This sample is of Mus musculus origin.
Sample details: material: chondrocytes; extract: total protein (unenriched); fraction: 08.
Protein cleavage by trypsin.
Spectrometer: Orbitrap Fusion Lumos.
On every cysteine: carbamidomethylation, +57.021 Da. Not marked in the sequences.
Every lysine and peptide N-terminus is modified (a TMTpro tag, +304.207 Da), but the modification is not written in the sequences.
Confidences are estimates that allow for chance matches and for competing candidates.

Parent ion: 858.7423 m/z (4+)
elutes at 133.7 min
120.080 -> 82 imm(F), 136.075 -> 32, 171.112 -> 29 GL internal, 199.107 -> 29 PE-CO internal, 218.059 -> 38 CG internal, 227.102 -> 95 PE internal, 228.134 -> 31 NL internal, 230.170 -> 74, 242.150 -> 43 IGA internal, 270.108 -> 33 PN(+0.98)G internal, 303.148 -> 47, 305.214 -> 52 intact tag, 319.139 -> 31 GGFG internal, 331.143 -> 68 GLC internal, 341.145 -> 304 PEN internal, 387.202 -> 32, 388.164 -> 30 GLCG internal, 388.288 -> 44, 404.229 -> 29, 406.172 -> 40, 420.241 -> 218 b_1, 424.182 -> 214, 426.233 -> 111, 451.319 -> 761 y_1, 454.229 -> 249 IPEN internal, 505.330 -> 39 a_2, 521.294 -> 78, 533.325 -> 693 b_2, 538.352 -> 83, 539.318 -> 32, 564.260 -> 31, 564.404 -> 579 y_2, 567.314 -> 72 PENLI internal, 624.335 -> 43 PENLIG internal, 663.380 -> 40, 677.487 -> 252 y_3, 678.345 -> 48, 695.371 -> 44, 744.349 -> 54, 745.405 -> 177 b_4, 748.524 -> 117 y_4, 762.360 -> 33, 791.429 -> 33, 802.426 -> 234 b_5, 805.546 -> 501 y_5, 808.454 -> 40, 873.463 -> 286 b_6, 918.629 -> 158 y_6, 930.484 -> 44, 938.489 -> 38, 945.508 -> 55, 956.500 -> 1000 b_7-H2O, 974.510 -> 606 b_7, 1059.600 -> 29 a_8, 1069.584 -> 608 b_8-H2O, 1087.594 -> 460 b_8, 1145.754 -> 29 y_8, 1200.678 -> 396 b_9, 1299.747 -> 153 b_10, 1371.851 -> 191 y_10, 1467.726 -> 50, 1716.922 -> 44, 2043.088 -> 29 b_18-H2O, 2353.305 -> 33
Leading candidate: DIPN(+0.98)GATLLVGGFGLCGIPENLIGALLK
ID confidence: 0.98
Close rivals: nothing close
Modifications: deamidation on N4; Precursor error: +0.2 ppm; Intensity explained: 86%; Bond coverage: 17 of 27; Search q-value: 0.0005; Organism: Mus musculus; Stretches of unproven order: P3-N4, G11-I18, P19-E20, N21-L22